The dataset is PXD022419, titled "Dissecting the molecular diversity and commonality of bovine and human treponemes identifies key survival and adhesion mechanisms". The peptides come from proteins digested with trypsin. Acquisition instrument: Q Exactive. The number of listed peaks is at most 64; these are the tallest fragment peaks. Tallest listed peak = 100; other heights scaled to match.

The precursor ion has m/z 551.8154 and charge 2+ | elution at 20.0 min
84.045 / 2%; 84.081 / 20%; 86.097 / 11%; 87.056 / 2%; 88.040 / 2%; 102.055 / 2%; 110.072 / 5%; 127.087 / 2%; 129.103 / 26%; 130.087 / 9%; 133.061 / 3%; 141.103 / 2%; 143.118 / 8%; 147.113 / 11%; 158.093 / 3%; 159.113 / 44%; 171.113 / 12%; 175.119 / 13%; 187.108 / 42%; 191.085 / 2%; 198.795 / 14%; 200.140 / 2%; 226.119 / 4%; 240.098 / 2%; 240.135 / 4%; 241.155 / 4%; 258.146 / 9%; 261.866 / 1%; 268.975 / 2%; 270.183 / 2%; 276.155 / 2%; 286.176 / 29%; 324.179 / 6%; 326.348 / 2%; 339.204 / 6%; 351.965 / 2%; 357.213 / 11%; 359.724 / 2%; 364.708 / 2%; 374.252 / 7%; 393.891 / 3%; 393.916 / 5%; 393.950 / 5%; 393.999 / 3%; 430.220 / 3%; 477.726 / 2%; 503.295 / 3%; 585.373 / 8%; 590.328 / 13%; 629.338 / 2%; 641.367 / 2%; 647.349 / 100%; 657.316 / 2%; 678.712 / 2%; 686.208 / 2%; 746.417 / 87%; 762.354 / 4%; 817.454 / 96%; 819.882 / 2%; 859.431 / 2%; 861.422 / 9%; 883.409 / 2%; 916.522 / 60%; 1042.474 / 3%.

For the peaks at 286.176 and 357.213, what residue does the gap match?
A residue mass of 71.037, that of alanine (A), matches the observed gap of 71.037.

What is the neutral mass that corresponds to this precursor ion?
In daltons, 1101.616, from (m/z − 1.00728) × 2.

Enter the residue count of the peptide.
11 residues.

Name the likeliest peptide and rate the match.
SVVAVGSEAKR (99%)

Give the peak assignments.
y6: 647.349
y8: 817.454
y7: 746.417
y9: 916.522
a2: 159.113
b2: 187.108
b3: 286.176
imm K-NH3: 84.081
y1: 175.119
y5: 590.328
VA internal: 171.113
b4: 357.213
VA-CO internal: 143.118
y3: 374.252
b4-H2O: 339.204
y6++: 324.179
y4: 503.295
y1-NH3: 158.093
imm E-H2O: 84.045
VVA internal: 270.183
y6-H2O: 629.338
AK internal: 200.140
y7-H2O++: 364.708
imm E: 102.055